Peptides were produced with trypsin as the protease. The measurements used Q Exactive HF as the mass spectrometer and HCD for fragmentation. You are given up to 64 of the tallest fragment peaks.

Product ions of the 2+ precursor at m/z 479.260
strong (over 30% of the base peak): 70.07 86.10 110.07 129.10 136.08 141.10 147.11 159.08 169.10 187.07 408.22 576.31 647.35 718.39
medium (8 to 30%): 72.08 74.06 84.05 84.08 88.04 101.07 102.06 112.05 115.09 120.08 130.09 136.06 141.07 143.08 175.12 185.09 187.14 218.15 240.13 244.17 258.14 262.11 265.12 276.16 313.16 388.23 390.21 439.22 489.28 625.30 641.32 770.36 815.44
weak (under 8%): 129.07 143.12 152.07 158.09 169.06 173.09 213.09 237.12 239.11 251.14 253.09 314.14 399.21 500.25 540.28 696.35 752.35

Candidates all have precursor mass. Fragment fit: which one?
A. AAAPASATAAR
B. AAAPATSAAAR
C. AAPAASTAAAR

C fits best. Matched fragment ions of the b and y series: 9 for A, 8 for B and 11 for C.

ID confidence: very high
Ion assignments: immonium P 70.07; immonium T 74.06; a2 115.09; b2 143.08; y1-NH3 158.09; y1 175.12; b3 240.13; y4 388.23; y9++ 408.22; y5 489.28; y6 576.31; b8 641.32; y7 647.35; y8 718.39; y9 815.44